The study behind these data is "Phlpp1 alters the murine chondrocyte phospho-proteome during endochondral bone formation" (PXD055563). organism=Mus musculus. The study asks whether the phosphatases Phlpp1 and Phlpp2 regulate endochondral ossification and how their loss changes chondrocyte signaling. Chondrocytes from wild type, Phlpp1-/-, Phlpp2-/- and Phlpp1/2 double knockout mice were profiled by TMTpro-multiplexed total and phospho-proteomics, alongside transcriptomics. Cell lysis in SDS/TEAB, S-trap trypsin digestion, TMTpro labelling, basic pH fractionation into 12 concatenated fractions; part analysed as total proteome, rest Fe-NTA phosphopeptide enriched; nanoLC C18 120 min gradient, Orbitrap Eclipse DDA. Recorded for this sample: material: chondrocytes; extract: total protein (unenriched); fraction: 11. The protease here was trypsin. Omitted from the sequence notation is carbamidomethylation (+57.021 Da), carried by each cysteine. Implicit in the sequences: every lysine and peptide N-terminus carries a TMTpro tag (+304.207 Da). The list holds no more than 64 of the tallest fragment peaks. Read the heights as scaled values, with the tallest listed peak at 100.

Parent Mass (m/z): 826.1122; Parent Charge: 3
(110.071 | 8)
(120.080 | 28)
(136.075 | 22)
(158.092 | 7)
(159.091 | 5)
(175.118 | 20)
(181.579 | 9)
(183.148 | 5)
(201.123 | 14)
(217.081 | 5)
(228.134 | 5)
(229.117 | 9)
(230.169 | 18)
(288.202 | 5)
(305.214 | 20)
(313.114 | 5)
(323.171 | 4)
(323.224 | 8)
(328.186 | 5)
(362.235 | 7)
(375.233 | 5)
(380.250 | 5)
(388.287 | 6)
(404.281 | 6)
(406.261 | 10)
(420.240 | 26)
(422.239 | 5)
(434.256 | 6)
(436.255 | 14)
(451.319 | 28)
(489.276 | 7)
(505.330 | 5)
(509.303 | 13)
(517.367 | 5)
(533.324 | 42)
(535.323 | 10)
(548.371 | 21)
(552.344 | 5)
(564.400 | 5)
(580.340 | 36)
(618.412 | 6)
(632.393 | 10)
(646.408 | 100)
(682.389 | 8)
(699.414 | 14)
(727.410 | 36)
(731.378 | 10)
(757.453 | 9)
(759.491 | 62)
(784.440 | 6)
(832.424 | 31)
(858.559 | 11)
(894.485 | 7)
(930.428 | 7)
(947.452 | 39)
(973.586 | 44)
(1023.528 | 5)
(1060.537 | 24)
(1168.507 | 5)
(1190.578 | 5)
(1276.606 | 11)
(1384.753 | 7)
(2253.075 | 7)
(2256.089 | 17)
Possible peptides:
#1 DILLVDLNSEIDTNQNSLR (0.99)
Modifications: only the fixed ones
Molecular formula: C99[13C]7H179N27[15N]2O38
Theoretical neutral mass: 2475.3141 Da
Precursor mass error: +0.3 ppm
Cleavages seen: 15 of 18
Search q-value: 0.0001
Protein: Disabled homolog 2 (Dab2, P98078)
Precursor neutral mass: 2475.315 Da
Order not fixed by the main ion series: L7-N8, S9-E10, N14-Q15
Matched peaks: 158.092 y1-NH3, 175.118 y1, 201.123 int SL, 217.081 int SE, 228.134 int LN, 229.117 int DL, 288.202 y2, 305.214 whole tag, 328.186 int LVD, 375.233 y3, 420.240 b1, 489.276 y4, 505.330 a2, 533.324 b2, 618.412 a3, 646.408 b3, 731.378 y6, 759.491 b4, 832.424 y7, 858.559 b5, 930.428 y8-NH3, 947.452 y8, 973.586 b6, 1060.537 y9, 1276.606 y11